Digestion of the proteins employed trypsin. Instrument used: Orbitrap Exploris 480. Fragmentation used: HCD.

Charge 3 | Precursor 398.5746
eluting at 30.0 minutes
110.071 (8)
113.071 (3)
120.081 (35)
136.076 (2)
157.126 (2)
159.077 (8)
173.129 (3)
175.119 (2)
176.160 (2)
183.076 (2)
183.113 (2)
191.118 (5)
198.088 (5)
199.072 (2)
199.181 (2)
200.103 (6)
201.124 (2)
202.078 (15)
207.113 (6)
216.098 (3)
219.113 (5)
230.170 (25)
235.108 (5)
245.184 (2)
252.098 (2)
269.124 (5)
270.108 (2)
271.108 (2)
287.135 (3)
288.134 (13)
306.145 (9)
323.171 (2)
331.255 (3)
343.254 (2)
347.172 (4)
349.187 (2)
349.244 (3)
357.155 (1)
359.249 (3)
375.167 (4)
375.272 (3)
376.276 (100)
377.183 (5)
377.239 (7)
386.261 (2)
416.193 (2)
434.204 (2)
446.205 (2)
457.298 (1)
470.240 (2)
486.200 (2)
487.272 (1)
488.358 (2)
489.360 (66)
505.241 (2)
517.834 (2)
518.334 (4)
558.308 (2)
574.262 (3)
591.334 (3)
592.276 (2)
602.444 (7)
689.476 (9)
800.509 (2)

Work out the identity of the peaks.
y1 +K[+229.1629] 376.276 | y2 +I 489.360 | y2^2+ 245.184 | y3 +L 602.444 | y4 +S 689.476 | b2 +AS 159.077 | b3 +F 306.145 | b4 +A 377.183 | b5 +Q 505.241 | b6 +S 592.276 | y1-NH3 359.249 | y5-NH3 800.509 | b3-H2O 288.134 | b6-H2O 574.262 | a4 349.187 | internal SL-CO 173.129 | internal SL-H2O 183.113 | internal FA-CO 191.118 | internal QS-H2O 198.088 | internal AQ 200.103 | internal SL 201.124 | internal SF-CO 207.113 | internal QS 216.098 | internal FA 219.113 | internal SF 235.108 | internal AQS-H2O 269.124 | internal AQS 287.135 | internal FAQ 347.172 | internal SFAQ 434.204 | imm. F 120.081 | cleaved tag 230.170

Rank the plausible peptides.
{"ASFAQSLIK[+229.1629]": 0.99}

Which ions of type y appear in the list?
y1, y2, y3 and y4.

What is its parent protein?
Probable ATP-binding protein YbiT (EG352_10890, A0A4U8VNH4, Chryseobacterium indologenes), residues 287 to 295 (not unique: other genes encoding it, 5).

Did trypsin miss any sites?
None.

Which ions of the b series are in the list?
b2, b3, b4, b5 and b6.